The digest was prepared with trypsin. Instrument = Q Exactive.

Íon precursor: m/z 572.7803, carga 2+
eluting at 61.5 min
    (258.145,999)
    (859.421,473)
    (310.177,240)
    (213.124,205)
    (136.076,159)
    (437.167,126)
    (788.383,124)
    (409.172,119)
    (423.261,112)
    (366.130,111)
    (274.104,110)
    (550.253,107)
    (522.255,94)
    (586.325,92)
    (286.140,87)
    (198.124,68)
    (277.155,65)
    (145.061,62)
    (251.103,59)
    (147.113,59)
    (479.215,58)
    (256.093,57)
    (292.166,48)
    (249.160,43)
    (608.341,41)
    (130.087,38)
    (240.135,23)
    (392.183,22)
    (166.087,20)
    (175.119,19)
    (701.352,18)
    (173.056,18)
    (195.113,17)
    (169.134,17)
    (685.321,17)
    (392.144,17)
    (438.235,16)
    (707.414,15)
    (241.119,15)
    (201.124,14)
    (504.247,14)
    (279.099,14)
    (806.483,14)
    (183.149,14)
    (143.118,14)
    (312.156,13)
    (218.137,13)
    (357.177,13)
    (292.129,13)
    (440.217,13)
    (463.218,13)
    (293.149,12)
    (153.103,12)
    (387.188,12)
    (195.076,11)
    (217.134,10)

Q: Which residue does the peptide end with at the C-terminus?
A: Residue: lysine (K).

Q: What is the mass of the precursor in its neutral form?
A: Computed: 1143.546 Da. Method: (m/z − 1.00728) × 2.

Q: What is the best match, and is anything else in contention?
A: [Carbamidomethyl]-DIASDYLYK
Reliability: very likely
Other contenders: -

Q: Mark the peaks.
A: a2 at 258.145 | y7 at 859.421 | y2 at 310.177 | immonium Y at 136.076 | int(ASDY) at 437.167 | y6 at 788.383 | y3 at 423.261 | int(SDY) at 366.130 | int(ASD) at 274.104 | y4 at 586.325 | b2 at 286.140 | int(YL) at 277.155 | a1 at 145.061 | int(DY-CO) at 251.103 | y1 at 147.113 | int(SDYL) at 479.215 | int(ASD-H2O) at 256.093 | y2-H2O at 292.166 | int(YL-CO) at 249.160 | y1-NH3 at 130.087 | int(DYL) at 392.183 | y5 at 701.352 | b1 at 173.056 | int(DY) at 279.099 | b3 at 357.177 | int(YLY) at 440.217 | y2-NH3 at 293.149 | int(IASD) at 387.188

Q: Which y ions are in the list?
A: y1, y2, y3, y4, y5, y6 and y7.

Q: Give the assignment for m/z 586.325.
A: Identity of m/z 586.325: y4 - the last 4 residues (YLYK), charge 1+.

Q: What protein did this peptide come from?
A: Nebulin (Neb, A0A571BF58), residues 4483 to 4491.